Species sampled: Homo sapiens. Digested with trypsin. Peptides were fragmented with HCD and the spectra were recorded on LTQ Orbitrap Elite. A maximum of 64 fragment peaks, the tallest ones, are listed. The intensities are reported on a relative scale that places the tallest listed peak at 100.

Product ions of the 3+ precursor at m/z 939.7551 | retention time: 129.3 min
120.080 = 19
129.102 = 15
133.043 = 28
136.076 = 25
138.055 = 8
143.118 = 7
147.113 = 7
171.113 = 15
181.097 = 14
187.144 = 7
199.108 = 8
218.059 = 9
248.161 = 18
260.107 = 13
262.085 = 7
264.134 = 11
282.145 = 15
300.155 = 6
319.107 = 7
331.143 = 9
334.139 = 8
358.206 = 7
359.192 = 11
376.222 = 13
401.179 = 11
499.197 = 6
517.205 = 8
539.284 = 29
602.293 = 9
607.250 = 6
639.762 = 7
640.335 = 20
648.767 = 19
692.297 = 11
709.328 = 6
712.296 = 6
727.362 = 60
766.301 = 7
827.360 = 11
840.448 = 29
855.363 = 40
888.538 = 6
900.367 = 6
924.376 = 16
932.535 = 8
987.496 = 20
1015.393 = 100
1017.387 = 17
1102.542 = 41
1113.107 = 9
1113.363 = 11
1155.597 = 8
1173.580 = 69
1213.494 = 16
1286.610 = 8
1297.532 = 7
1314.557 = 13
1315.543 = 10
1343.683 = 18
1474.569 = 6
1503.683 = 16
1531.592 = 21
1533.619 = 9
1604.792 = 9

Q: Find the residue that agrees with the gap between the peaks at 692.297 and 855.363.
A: Taking the difference yields 163.066, in agreement with tyrosine (Y), residue mass 163.063.

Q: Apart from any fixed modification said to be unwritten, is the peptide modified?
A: Affirmative: carbamidomethylation on C8 and carbamidomethylation on C12.

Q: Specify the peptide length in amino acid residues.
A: Peptide length = 24 residues.

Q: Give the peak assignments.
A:
y_1+ +K 147.113
y_2+ +T 248.161
y_3+ +Q 376.222
y_4+ +Y 539.284
y_5+ +T 640.335
y_6+ +S 727.362
y_7+ +L 840.448
y_9+ +DF 1102.542
y_10+ +A 1173.580
y_12+ +GI 1343.683
b_3+ +DER 401.179
b_6+ +FGS 692.297
b_7+ +Y 855.363
b_8+ +C(cam) 1015.393
b_10+ +PT 1213.494
b_10++ 607.250
b_12+ +TC(cam) 1474.569
b_13+ +G 1531.592
b_13++ 766.301
y_1-H2O+ 129.102
y_3-H2O+ 358.206
y_3-NH3+ 359.192
b_8-H2O++ 499.197
b_11-H2O++ 648.767
int. GI-CO 143.118
int. GI 171.113
int. PT-H2O 181.097
int. PT 199.108
int. C(cam)G 218.059
int. TC(cam) 262.085
int. PTT-H2O 282.145
int. PTT 300.155
int. TC(cam)G 319.107
int. C(cam)GI 331.143
int. ADF 334.139
int. PTTC(cam)G 517.205
imm F 120.080
imm C(cam) 133.043
imm Y 136.076

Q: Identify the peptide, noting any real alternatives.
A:
1) DERFGSYC(cam)PTTC(cam)GIADFLSTYQTK, very strong